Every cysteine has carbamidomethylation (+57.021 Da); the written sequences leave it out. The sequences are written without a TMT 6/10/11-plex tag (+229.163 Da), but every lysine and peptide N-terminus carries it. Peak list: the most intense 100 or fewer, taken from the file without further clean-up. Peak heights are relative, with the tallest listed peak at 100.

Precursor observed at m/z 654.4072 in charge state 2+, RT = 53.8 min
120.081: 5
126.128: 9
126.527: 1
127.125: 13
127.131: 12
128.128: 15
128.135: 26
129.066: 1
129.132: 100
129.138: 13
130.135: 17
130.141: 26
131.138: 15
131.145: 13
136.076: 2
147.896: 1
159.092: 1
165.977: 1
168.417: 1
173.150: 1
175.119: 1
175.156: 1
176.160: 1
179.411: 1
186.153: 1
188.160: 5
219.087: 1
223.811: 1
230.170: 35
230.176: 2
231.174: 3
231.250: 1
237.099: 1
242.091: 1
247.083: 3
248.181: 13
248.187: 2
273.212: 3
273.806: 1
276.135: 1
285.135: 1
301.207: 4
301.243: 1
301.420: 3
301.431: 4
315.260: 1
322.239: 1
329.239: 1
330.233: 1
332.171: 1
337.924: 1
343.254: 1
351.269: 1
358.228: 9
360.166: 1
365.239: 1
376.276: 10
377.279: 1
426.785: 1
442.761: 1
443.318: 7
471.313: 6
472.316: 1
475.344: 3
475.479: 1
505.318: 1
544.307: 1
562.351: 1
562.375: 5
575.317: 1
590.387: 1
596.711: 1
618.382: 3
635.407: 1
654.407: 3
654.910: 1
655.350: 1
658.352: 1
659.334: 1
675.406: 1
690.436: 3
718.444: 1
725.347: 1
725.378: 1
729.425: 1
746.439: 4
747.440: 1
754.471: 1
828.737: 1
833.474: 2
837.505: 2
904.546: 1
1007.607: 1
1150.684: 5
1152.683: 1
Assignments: [(120.081, "immonium F"), (126.128, "reporter ion"), (127.125, "reporter ion"), (127.131, "reporter ion"), (128.128, "reporter ion"), (128.135, "reporter ion"), (129.132, "reporter ion"), (129.138, "reporter ion"), (130.135, "reporter ion"), (130.141, "reporter ion"), (131.138, "reporter ion"), (131.145, "reporter ion"), (230.170, "cleaved tag"), (231.174, "cleaved tag M+1"), (330.233, "a1"), (358.228, "b1"), (376.276, "y1"), (377.279, "y1 M+1"), (443.318, "a2"), (471.313, "b2"), (472.316, "b2 M+1"), (475.344, "y2"), (562.375, "y3"), (590.387, "a3"), (618.382, "b3"), (654.407, "parent 2+"), (654.910, "parent 2+ M+1"), (690.436, "y4"), (718.444, "a4"), (746.439, "b4"), (747.440, "b4 M+1"), (833.474, "b5"), (837.505, "y5")]
Peptide: QLFQSVK
Certainty: 0.99
Modifications: only the fixed ones; Intensity explained: 81%; Cleavages seen: 6 of 6; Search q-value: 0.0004; From protein: Protein broad-minded (Tbc1d32, Q3URV1); Location: 18-24; Protein's organism: Mus musculus; Measured neutral mass: 1306.800 Da

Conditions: This one is from Mus musculus. The sample: run type: fraction series; material: hippocampus; time: 12 months of age; extract: RIPA-insoluble fraction (8 M urea, 2% SDS); tmt mix: wild type and N40K transgenic; fraction: 33. Proteins were digested with trypsin. The fragmentation method was HCD, and the measurements were made on Q Exactive HF.